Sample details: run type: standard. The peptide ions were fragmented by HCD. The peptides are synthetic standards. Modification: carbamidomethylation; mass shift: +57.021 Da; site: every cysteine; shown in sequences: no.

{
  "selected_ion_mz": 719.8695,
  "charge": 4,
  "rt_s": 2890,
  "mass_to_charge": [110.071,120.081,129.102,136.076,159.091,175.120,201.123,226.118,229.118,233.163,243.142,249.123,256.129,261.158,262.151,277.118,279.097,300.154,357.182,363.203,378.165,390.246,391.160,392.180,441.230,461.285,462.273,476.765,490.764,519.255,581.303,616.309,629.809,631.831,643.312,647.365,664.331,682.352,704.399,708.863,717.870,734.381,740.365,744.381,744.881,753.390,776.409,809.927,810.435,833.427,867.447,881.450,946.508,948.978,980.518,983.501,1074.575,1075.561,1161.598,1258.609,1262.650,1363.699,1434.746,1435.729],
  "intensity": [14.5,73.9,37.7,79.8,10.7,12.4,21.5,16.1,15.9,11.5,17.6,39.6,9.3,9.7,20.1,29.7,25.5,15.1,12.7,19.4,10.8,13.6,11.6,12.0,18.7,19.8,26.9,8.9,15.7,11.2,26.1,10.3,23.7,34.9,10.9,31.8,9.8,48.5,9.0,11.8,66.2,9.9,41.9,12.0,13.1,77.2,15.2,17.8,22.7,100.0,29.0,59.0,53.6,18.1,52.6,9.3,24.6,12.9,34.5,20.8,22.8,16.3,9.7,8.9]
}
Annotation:
ion	m/z
y1	175.120
y2	262.151
y3	390.246
y4	461.285
y5	647.365
y6	776.409
y7	833.427
y8	946.508
y9	1074.575
y10	1161.598
y10^2	581.303
y11	1262.650
y11^2	631.831
y12	1363.699
y12^2	682.352
y13	1434.746
y13^2	717.870
y14^2	753.390
y15^2	809.927
y16^2	867.447
y17^2	948.978
b2	277.118
b3	391.160
b4	519.255
b5	616.309
b6^2	357.182
b8	881.450
b8^2	441.230
b9	980.518
b9^2	490.764
b11	1258.609
b11^2	629.809
y13-18^2	708.863
y14-18^2	744.381
y14-17^2	744.881
a2	249.123
int. DL-28	201.123
int. DL	229.118
int. YD	279.097
int. DLA	300.154
int. PPPA	363.203
int. VYD	378.165
int. YDL	392.180
int. PPPAV	462.273
int. PPAVYD	643.312
imm. F	120.081
imm. Y	136.076
imm. W	159.091
y15^2 13C	810.435
Top candidate: FENKPPPAVYDLAATTSQLGEWAKSR
How sure: almost certain, 99%
Precursor error: -0.5 ppm
Neutral mass: 2875.449 Da